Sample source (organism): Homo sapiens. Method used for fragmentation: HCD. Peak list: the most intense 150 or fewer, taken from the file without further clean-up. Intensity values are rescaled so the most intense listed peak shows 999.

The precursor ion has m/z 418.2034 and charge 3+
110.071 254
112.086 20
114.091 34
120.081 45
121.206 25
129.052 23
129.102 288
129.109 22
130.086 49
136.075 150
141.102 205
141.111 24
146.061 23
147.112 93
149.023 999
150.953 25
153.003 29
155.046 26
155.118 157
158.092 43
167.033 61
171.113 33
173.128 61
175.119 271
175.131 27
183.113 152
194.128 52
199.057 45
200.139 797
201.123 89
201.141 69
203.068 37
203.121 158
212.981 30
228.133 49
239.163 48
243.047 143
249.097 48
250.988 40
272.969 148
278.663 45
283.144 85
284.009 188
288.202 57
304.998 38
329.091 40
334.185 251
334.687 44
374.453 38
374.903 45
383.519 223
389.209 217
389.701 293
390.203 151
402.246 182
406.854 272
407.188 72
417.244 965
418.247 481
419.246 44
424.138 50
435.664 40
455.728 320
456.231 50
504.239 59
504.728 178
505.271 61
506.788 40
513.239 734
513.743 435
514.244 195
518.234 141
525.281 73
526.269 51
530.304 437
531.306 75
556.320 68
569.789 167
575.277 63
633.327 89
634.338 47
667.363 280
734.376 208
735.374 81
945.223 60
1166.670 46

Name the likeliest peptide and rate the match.
NIDDQHQNLR (firm, 99%)

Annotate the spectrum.
200.139 a2, 513.239 y8^2, 530.304 y4, 513.743 y8^2 iso1, 455.728 y7^2, 389.701 y6-17^2, 667.363 y5, 175.119 y1, 110.071 immonium H, 334.185 y5^2, 514.244 y8^2 iso2, 402.246 y3, 504.728 y8-17^2, 569.789 y9^2, 390.203 y6-17^2 iso1, 531.306 y4 iso1, 201.141 a2 iso1, 504.239 y8-18^2, 288.202 y2, 456.231 y7^2 iso1, 228.133 b2, 334.687 y5^2 iso1, 158.092 y1-17, 112.086 immonium R-17

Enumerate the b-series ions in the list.
b2.